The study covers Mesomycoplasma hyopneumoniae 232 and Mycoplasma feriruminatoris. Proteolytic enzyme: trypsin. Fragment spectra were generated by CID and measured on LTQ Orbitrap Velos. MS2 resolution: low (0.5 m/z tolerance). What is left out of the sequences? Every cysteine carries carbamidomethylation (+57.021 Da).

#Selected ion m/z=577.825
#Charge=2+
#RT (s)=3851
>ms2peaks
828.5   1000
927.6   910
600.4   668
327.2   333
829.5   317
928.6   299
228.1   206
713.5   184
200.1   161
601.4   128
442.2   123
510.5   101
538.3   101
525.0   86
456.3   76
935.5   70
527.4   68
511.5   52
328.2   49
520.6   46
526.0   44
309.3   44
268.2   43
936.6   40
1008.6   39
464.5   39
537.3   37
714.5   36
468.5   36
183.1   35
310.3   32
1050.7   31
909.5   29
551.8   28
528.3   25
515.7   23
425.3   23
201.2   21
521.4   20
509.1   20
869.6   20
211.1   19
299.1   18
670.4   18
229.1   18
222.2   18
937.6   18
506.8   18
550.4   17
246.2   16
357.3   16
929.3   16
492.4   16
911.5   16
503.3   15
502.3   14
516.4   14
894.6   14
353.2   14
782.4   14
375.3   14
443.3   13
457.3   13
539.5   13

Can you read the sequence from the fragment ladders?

The precursor appears at m/z 577.825 with charge 2+; its neutral mass is 1153.635 Da.

y ions: C-terminus first, starting mass water plus a proton (19.018):
y2 246.2: +227.2 = possibly A + R, or K/Q + V, or L/I + N (order not shown)
y4 503.3: +257.1 = possibly A + W, or C(+57.02) + P, or E + K/Q, or R + T (order not shown)
y5 600.4: +97.1 = P
y6 713.5: +113.1 = L/I
y7 828.5: +115.0 = D
y8 927.6: +99.1 = V
MH+ - last y ion: 227.0 = possibly A + R, or K/Q + V, or L/I + N (order not shown)

The b series is read from the N-terminus and starts from a proton (1.007):
b2 228.1: +227.1 = possibly A + R, or K/Q + V, or L/I + N (order not shown)
b3 327.2: +99.1 = V
b4 442.2: +115.0 = D
b(n) 909.5: +467.3 = an unassigned stretch
b(n) 1008.6: +99.1 = V
From the last b ion to the whole peptide (MH+ - H2O): 128.0 = K/Q

From these steps alone: [gap 227.1]VDLP[gap 257.1]V(K/Q). I and L are not distinguished.

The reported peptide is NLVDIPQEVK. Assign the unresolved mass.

227.1: NL, 227.127 by calculation
257.1: QE, 257.101 by calculation
Calculated mass 1153.634 Da; observed 1153.635 Da.

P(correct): 99%
Interpreted peaks: y2 246.2, y4 503.3, y5 600.4, y6 713.5, y7 828.5, y8 927.6, y8^2 464.5, b2 228.1, b3 327.2, b4 442.2, b8 909.5, b9 1008.6, b3-18 309.3, b4-17 425.3, b5-18 537.3, b5-17 538.3, a2 200.1, a5 527.4, b4 isotope 443.3, b5-17 isotope 539.5, y5 isotope 601.4, y6 isotope 714.5, y7 isotope 829.5, y8 isotope 928.6